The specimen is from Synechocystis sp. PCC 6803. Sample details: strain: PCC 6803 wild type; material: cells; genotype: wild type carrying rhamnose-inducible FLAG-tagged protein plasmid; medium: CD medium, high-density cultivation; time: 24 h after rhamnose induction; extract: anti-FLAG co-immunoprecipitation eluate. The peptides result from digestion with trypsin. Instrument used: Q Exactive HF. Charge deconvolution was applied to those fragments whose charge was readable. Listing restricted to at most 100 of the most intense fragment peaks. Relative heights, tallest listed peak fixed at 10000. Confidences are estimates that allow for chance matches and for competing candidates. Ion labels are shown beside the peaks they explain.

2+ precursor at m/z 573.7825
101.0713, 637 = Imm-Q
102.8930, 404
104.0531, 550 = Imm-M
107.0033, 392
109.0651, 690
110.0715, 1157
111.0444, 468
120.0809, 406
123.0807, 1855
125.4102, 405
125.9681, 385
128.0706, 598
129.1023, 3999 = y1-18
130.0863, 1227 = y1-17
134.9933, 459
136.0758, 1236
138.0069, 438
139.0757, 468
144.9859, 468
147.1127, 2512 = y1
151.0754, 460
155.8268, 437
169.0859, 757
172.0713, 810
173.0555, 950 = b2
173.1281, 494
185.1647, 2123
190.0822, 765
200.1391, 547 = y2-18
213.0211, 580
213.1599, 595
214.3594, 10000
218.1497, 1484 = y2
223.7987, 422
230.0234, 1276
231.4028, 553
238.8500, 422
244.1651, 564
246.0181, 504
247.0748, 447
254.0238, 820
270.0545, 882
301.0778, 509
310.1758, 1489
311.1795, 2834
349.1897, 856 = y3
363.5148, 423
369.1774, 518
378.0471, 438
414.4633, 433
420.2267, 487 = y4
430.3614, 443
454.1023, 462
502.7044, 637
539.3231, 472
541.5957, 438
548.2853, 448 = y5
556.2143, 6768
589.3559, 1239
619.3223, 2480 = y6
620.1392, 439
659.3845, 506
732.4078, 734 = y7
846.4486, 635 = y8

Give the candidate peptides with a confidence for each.
DGQNLAQAMAK
Conf.: 0.99

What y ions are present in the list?
y1, y2, y3, y4, y5, y6, y7 and y8.